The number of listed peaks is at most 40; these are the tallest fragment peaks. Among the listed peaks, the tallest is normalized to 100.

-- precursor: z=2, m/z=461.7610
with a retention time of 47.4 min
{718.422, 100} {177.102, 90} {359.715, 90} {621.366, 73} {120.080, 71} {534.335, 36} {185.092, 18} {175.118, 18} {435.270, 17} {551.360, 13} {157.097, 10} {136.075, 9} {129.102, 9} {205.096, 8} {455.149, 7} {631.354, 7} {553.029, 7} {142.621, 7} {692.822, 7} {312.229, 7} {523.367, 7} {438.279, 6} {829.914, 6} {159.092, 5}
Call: GFPSVFIR
Certainty: confident, 99%
Error: +0.2 ppm | Share of listed intensity explained: 84% | Bonds covered: 5 of 7 | Taxon: Caenorhabditis elegans
Assignments:
718.422  y_6
177.102  a_2
359.715  y_6(2+)
621.366  y_5
120.080  Imm-F
534.335  y_4
185.092  int(PS)
175.118  y_1
435.270  y_3
157.097  int(PS-CO)
205.096  b_2

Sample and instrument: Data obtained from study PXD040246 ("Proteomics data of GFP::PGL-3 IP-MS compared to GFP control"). Derived from Caenorhabditis elegans. Protease for the digest: trypsin. MS/MS on Orbitrap Exploris 480, fragmentation by HCD.